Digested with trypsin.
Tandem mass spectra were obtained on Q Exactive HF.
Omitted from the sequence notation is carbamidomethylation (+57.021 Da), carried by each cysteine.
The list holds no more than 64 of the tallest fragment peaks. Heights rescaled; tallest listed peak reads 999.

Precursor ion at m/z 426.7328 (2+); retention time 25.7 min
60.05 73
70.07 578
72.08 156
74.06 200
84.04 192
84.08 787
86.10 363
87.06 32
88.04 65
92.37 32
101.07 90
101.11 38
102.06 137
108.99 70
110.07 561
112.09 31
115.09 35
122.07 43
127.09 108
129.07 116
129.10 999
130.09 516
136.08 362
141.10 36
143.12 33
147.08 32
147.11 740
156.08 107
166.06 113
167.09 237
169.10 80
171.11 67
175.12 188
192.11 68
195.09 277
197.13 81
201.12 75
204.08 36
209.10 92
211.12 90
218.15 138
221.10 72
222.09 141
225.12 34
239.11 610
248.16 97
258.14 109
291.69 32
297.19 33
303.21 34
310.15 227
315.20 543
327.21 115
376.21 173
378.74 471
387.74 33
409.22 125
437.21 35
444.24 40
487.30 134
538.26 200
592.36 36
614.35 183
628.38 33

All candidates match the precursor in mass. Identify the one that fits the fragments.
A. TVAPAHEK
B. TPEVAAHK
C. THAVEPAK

C

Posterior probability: 0.99
Peak assignments: 70.07 [immonium P]; 72.08 [immonium V]; 74.06 [a1]; 84.04 [immonium E-H2O]; 84.08 [immonium K-NH3]; 101.11 [immonium K]; 102.06 [immonium E]; 110.07 [immonium H]; 129.10 [y1-H2O]; 130.09 [y1-NH3]; 141.10 [internal PA-CO]; 143.12 [internal AV-CO]; 147.11 [y1]; 169.10 [internal PA]; 171.11 [internal AV]; 201.12 [y2-NH3]; 209.10 [internal HA]; 211.12 [a2]; 218.15 [y2]; 221.10 [b2-H2O]; 239.11 [b2]; 297.19 [y3-H2O]; 310.15 [b3]; 315.20 [y3]; 376.21 [y7^2+]; 409.22 [b4]; 437.21 [internal HAVE]; 444.24 [y4]; 538.26 [b5]; 614.35 [y6]